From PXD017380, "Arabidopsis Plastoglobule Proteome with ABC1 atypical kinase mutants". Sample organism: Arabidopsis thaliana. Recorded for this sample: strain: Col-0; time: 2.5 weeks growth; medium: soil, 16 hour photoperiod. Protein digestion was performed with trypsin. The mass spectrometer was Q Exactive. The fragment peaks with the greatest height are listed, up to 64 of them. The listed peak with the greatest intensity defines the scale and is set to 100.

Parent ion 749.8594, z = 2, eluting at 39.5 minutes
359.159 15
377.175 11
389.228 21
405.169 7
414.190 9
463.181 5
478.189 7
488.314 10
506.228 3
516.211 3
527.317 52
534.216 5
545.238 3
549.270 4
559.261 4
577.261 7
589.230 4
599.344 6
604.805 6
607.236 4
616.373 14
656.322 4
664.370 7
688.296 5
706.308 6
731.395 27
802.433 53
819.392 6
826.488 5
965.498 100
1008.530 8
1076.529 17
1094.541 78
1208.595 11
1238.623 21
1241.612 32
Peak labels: 965.498 y8+; 1094.541 y9+; 802.433 y7+; 1241.612 y10+; 731.395 y6+; 1076.529 y9-H2O+; 616.373 y5+; 488.314 y4+; 599.344 y5-NH3+; 463.181 internal DAFE; 534.216 b5+; 506.228 a5+; 516.211 b5-H2O+
Potential peptides:
- ADAFEYADQVLEK (prob. 0.99)
Molecular formula: C67H99N15O24; Mass error: +3.7 ppm; Share of listed intensity explained: 61%; Bonds covered: 7 of 12; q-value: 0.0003; Precursor neutral mass: 1497.704 Da